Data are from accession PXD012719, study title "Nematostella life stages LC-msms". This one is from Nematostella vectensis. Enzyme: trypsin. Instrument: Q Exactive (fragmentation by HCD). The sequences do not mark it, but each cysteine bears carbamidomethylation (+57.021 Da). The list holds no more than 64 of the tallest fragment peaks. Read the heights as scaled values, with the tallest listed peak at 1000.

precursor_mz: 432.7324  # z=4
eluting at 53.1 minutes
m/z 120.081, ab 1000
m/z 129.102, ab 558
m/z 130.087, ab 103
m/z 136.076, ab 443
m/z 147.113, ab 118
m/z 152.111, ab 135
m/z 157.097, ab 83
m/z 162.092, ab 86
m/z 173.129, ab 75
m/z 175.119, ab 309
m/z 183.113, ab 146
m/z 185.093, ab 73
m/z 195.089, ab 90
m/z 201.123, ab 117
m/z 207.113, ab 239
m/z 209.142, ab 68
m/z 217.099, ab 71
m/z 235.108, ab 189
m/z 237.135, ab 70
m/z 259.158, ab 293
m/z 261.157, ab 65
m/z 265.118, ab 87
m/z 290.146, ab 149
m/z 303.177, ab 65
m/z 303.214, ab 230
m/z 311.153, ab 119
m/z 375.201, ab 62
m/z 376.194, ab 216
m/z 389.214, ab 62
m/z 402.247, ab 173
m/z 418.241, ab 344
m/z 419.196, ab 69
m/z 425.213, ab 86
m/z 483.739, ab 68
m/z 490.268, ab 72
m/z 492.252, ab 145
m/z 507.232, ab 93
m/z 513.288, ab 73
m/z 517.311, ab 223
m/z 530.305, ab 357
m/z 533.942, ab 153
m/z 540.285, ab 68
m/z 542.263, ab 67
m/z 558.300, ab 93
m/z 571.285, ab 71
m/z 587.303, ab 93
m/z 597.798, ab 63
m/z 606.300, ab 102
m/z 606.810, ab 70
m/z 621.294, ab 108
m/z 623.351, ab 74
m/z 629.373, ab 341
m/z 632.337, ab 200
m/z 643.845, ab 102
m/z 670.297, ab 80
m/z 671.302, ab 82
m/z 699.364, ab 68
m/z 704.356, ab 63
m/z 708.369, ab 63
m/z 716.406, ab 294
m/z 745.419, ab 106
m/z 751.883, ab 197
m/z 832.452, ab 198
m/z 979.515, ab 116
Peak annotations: 120.081 is immonium F, 129.102 is y1-H2O, 130.087 is y1-NH3, 147.113 is y1, 152.111 is y2(2+), 157.097 is b3(2+), 173.129 is int SL-CO, 183.113 is int SL-H2O, 185.093 is int PS, 195.089 is int GH, 201.123 is int SL, 207.113 is int FS-CO, 217.099 is int FS-H2O, 235.108 is int FS, 259.158 is y4(2+), 303.214 is y2, 375.201 is b7(2+), 418.241 is y3, 483.739 is b9-NH3(2+), 490.268 is y8(2+), 492.252 is b9(2+), 517.311 is y4, 533.942 is y14(3+), 540.285 is b10-NH3(2+), 587.303 is y10(2+), 597.798 is b11-NH3(2+), 606.300 is b11(2+), 632.337 is y5, 643.845 is y11(2+), 699.364 is y12-H2O(2+), 708.369 is y12(2+), 745.419 is y6, 751.883 is y13(2+), 832.452 is y7, 979.515 is y8
Interpretation: KPSEIGHFSLDVDRK
ID confidence: confident
Calculated mass: 1726.9002 Da
Mass error: +0.2 ppm
Share of listed intensity explained: 60%
Bonds covered: 13 of 14
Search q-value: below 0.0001